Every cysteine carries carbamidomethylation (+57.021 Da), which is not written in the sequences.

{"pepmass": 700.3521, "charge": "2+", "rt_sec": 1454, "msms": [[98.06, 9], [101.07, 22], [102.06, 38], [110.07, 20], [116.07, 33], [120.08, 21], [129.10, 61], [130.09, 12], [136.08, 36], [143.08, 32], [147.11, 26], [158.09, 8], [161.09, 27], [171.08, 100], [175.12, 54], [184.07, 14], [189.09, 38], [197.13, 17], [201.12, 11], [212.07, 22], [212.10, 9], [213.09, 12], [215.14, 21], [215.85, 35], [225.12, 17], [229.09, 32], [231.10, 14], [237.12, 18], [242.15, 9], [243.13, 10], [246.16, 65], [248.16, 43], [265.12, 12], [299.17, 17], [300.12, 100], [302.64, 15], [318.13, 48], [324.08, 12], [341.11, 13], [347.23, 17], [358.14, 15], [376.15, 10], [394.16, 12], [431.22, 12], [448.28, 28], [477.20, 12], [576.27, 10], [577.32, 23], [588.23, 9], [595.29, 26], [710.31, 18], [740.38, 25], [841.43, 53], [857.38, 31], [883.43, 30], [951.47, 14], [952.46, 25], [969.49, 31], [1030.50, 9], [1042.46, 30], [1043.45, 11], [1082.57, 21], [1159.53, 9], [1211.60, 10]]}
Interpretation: STELQTYETVTK (almost certain, 99%)
Modifications: none
Formula: C60H98N14O24
Monoisotopic mass: 1398.6878 Da
Mass error: +1.3 ppm
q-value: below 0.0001
Observed mass: 1398.690 Da
Order not shown by the fragments: S1-T2
Peak labels: 101.07 imm. Q, 102.06 imm. E, 129.10 y1-H2O, 130.09 y1-NH3, 136.08 imm. Y, 147.11 y1, 161.09 a2, 171.08 b2-H2O, 189.09 b2, 201.12 int(TV), 213.09 int(TE-H2O), 215.14 int(EL-CO), 225.12 int(EL-H2O), 231.10 int(TE), 237.12 int(TY-CO), 242.15 int(LQ), 243.13 int(EL), 248.16 y2, 265.12 int(TY), 300.12 b3-H2O, 318.13 b3, 347.23 y3, 376.15 int(TYE-H2O), 394.16 int(TYE), 431.22 b4, 448.28 y4, 577.32 y5, 740.38 y6, 841.43 y7, 951.47 y8-H2O, 952.46 y8-NH3, 969.49 y8, 1082.57 y9, 1211.60 y10

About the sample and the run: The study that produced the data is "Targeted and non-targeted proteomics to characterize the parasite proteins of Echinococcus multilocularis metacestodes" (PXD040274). The material is from Echinococcus multilocularis. The sample: material: metacestode vesicle tissue; method: nanoLC C18, Q Exactive, data-dependent label-free. Protein cleavage by trypsin. Fragmentation by HCD.